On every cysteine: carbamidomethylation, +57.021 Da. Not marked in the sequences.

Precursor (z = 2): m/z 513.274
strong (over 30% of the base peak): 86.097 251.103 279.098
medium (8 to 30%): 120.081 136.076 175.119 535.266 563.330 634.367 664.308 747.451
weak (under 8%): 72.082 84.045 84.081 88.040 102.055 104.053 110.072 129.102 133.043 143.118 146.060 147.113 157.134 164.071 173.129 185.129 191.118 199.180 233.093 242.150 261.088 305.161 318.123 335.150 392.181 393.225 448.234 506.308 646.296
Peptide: YDLPKSFR (very likely, 90%)
Modified residues: none; Theoretical neutral mass: 1024.5342 Da; Explained intensity: 68%; Cleavages seen: 3 of 7; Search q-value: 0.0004; Order taken from the database: Y1-D2, P4-F7
Fragment ions:
imm. K-NH3	84.08
imm. L/I	86.10
imm. D	88.04
imm. F	120.08
imm. Y	136.08
y(1)	175.12
a(2)	251.10
b(2)-H2O	261.09
b(2)	279.10
y(2)-NH3	305.16
b(3)	392.18
y(5)	634.37
y(6)	747.45

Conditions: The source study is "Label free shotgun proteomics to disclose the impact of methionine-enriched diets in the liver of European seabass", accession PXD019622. Species sampled: Dicentrarchus labrax. Experimental condition: material: liver; time: 85 days of feeding. Peptides were generated by digestion with trypsin. These spectra were measured on Q Exactive.